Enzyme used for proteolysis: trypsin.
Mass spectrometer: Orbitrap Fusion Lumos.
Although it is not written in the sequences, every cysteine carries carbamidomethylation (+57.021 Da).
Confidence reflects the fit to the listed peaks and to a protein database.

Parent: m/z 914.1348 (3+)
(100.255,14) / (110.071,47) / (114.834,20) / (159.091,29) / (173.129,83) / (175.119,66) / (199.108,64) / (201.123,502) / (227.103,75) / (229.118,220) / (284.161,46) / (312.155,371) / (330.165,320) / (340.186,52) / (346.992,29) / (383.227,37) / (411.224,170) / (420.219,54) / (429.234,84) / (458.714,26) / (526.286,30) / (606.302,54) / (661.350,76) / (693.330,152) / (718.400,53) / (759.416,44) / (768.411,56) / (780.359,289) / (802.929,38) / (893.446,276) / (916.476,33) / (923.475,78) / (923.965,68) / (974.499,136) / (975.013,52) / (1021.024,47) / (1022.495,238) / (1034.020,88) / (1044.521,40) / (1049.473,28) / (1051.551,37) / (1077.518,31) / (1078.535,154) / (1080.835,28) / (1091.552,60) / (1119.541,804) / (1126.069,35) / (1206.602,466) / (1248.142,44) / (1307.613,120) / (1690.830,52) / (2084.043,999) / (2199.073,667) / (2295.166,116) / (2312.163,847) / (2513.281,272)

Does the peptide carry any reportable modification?
Nope.

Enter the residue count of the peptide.
The peptide has 25 residues.

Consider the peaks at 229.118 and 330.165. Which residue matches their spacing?
The difference is 101.047, which corresponds to threonine (T), residue mass 101.048.

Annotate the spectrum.
110.071 = imm. H | 159.091 = imm. W | 175.119 = y(1) | 199.108 = int(PT) | 201.123 = a(2) | 227.103 = int(PE) | 229.118 = b(2) | 312.155 = b(3)-H2O | 330.165 = b(3) | 340.186 = int(PEL) | 383.227 = int(PTAL) | 411.224 = b(4)-H2O | 420.219 = y(4) | 429.234 = b(4) | 606.302 = y(5) | 693.330 = y(6) | 780.359 = y(7) | 893.446 = y(8) | 923.475 = y(17) 2+ | 1022.495 = y(9) | 1034.020 = y(19)-NH3 2+ | 1051.551 = b(9) | 1119.541 = y(10) | 1307.613 = y(12) | 2084.043 = y(19) | 2199.073 = y(20) | 2312.163 = y(21)

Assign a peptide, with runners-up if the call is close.
DLTVLDHTRPTALTSPELSSWSASR (almost certain, 99%)

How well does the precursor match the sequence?
Since the calculated m/z is 914.1349, the error works out to -0.1 ppm.

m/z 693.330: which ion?
You are looking at y(6) at m/z 693.330, which corresponds to the last 6 residues (SWSASR), charge 1+.

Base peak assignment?
m/z 2084.043 is due to y(19), that is, the last 19 residues (HTRPTALTSPELSSWSASR), charge 1+.

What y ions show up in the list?
y1, y4, y5, y6, y7, y8, y9, y10, y12, y17, y19, y20 and y21.